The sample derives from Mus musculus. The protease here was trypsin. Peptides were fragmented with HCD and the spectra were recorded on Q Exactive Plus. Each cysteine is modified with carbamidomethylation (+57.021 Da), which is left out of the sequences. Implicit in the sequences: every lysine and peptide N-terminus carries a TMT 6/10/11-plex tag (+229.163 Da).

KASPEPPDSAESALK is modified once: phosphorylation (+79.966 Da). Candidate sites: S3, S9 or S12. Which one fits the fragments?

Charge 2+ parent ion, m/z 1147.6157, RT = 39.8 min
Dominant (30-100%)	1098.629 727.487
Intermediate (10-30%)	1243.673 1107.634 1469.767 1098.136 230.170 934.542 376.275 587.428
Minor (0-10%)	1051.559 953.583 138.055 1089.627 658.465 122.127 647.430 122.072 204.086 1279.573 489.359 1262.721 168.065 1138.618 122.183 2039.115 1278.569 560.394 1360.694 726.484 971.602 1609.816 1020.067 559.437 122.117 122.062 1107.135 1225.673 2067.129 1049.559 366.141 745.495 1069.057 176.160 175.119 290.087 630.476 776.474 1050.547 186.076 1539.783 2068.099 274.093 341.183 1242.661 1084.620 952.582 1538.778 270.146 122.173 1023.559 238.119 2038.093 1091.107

It is on S3, making the peptide KAS(ph)PEPPDSAESALK. y7 at 934.542, y10 at 1243.673 and y12 at 1469.767: consistent with S3, not with S9. When tested against y7 at 934.542, y10 at 1243.673 and y12 at 1469.767, the placement at S3 holds and the placement at S12 does not.

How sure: 99%
Assignments: 376.275 (y1 +K), 489.359 (y2 +L), 560.394 (y3 +A), 647.430 (y4 +S), 776.474 (y5 +E), 934.542 (y7 +SA), 1049.559 (y8 +D), 1243.673 (y10 +PP), 1469.767 (y12 +PE), 587.428 (b1 +K), 658.465 (b2 +A), 1051.559 (b5 +S(ph)PE), 1360.694 (b8 +PPD), 1225.673 (y10-H2O), 1538.778 (y13-H3PO4), 1609.816 (y14-H3PO4), 727.487 (b3-H3PO4), 953.583 (b5-H3PO4), 1262.721 (b8-H3PO4), 559.437 (a1), 630.476 (a2), 1023.559 (a5), 1098.629 (precursor-H3PO4^2+), 1138.618 (precursor-H2O^2+), 230.170 (cleaved tag), 1539.783 (y13-H3PO4 13C)